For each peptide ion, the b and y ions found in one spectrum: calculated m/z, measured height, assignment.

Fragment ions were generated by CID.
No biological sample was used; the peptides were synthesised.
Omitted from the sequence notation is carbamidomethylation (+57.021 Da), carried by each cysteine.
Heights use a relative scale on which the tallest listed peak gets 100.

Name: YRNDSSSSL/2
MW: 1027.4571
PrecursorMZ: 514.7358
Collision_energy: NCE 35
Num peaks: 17
219.134 66 y2
306.166 31 y3
320.172 12 b2
362.156 5 b6++
393.198 9 y4
405.672 8 b7++
433.204 2 y8++
434.215 9 b3
449.188 83 b8++
480.230 19 y5
549.242 22 b4
595.257 5 y6
636.274 28 b5
709.300 11 y7
723.306 100 b6
810.338 100 b7
897.370 62 b8

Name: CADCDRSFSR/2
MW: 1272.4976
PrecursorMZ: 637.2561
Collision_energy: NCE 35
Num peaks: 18
232.075 2 b2
262.151 3 y2
326.680 21 y5++
347.102 5 b3
409.219 3 y3
464.209 100 y7++
496.251 15 y4
507.133 2 b4
521.722 12 y8++
550.200 2 b9++
557.241 5 y9++
622.160 24 b5
652.353 16 y5
778.261 4 b6
865.293 2 b7
927.410 1 y7
1012.361 4 b8
1099.393 7 b9

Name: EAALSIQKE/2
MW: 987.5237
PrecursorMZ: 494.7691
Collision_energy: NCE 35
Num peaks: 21
148.060 8 y1
201.087 7 b2
259.153 6 y4++
272.124 5 b3
276.155 31 y2
302.669 2 y5++
359.211 6 y6++
385.208 7 b4
394.729 8 y7++
404.214 29 y3
421.243 19 b8++
430.248 9 y8++
472.240 13 b5
517.298 23 y4
585.324 7 b6
604.330 100 y5
713.383 9 b7
717.414 13 y6
788.451 9 y7
841.478 13 b8
859.488 2 y8

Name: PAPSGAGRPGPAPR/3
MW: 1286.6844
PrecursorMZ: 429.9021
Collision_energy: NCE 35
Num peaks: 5
169.097 8 b2
468.262 6 y10++
511.778 6 y11++
560.305 100 y12++
595.823 5 y13++